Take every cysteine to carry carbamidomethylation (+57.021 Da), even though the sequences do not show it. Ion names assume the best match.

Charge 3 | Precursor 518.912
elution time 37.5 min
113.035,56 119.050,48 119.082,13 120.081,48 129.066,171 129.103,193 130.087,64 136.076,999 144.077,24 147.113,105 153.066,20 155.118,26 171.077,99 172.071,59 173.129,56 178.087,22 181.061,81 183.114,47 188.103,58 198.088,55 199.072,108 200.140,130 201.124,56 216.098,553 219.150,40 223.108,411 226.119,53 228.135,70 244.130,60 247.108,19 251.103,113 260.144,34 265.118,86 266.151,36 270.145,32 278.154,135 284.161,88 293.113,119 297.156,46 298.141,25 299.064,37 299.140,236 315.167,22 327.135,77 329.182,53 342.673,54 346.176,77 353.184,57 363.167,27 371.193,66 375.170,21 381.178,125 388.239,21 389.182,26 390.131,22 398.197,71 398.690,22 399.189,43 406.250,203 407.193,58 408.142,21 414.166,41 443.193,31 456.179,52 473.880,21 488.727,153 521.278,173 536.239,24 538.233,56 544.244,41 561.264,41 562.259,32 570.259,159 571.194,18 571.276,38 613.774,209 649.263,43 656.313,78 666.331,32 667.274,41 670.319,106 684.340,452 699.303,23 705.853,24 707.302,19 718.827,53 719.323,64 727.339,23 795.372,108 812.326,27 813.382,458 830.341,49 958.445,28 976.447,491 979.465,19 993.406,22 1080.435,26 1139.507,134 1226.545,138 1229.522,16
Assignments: {"imm. Y": 136.076, "b2": 216.098, "y7": 976.447, "y6": 813.382, "y5": 684.340, "int SY-CO": 223.108, "int YY-CO": 299.140, "y9 2+": 613.774, "y3": 406.250, "y1-H2O": 129.103, "y4": 521.278, "y8 2+": 570.259, "y7 2+": 488.727, "y9": 1226.545, "y2": 278.154, "y8": 1139.507, "int NL-CO": 200.140, "int YE": 293.113, "int SY": 251.103, "y6-H2O": 795.372, "b2-NH3": 199.072, "y10 2+": 670.319, "y1": 147.113, "int YE-CO": 265.118, "int YY": 327.135, "int NL": 228.135, "y1-NH3": 130.087, "y11-NH3 2+ 13C": 719.323, "int DK": 244.130, "a2": 188.103, "y6 2+": 407.193, "int LS": 201.124, "int LS-CO": 173.129, "int YDKM": 538.233, "b2-H2O": 198.088, "y5 2+": 342.673, "y11-NH3 2+": 718.827, "b3": 329.182, "int YYE": 456.179, "int LS-H2O": 183.114, "int NLS-H2O": 297.156, "b4-NH3": 399.189, "b5-H2O": 561.264, "int SYY": 414.166, "y2-H2O": 260.144, "y5-H2O": 666.331, "y7-H2O": 958.445, "int EYDK": 536.239, "y11 2+": 727.339, "int EYD-H2O": 390.131, "int NLS": 315.167, "y3-H2O": 388.239, "int EYD": 408.142, "int DKM": 375.170}
Peptide: TNLSYYEYDKMK
Posterior probability: 99%
Also possible: none close
Mods: none
Molecular formula: C70H103N15O23S
Calculated mass: 1553.7072 Da
Backbone bonds with an ion: 11 of 11
Precursor neutral mass: 1553.714 Da

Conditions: This one is from Homo sapiens. The digesting enzyme was trypsin. Dissociation method: HCD.